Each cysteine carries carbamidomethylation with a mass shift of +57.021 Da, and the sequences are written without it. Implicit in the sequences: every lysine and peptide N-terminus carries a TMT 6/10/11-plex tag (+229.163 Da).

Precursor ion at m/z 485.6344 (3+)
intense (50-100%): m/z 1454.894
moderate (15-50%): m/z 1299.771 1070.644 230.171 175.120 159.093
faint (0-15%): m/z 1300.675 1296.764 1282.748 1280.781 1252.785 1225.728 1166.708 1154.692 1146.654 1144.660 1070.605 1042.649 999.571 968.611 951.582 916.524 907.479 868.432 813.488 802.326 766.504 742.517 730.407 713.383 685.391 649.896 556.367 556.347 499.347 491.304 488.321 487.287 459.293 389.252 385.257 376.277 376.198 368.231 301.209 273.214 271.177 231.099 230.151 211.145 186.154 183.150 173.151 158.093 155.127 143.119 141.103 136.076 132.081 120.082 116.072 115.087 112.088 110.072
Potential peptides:
- AWPEKPIR - 0.98
Modified residues: only the fixed ones; Chemical formula: C63[13C]8H113N15[15N]2O15; Calculated mass: 1453.8811 Da; Error: +0.2 ppm; Backbone bonds with an ion: 5 of 7; Source protein: Probable extra-cytoplasmic solute receptor (H16_B0766, Q0K361); Location: 37-44; Taxon: Cupriavidus necator; Neutral mass: 1453.881 Da; Peptide ends: one end was not made by the enzyme; Order not shown by the fragments: P3-E4, P6-I7
Assignments: 175.120 (y1) | 385.257 (y3) | 742.517 (y4) | 968.611 (y6) | 1154.692 (y7) | 301.209 (b1) | 487.287 (b2) | 713.383 (b4) | 1070.644 (b5) | 1280.781 (b7) | 158.093 (y1-NH3) | 271.177 (y2-NH3) | 368.231 (y3-NH3) | 951.582 (y6-NH3) | 273.214 (a1) | 459.293 (a2) | 556.347 (a3) | 685.391 (a4) | 1042.649 (a5) | 1252.785 (a7) | 1454.894 (p) | 112.088 (immonium R-NH3) | 159.093 (immonium W) | 230.171 (tag ion)

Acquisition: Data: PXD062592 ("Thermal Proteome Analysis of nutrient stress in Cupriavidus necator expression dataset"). Sample species: Cupriavidus necator H16. The sample: strain: H16; material: cells. The proteins had been digested by trypsin. Mass spectrometer used: Q Exactive. Charge deconvolution was applied to those fragments whose charge was readable.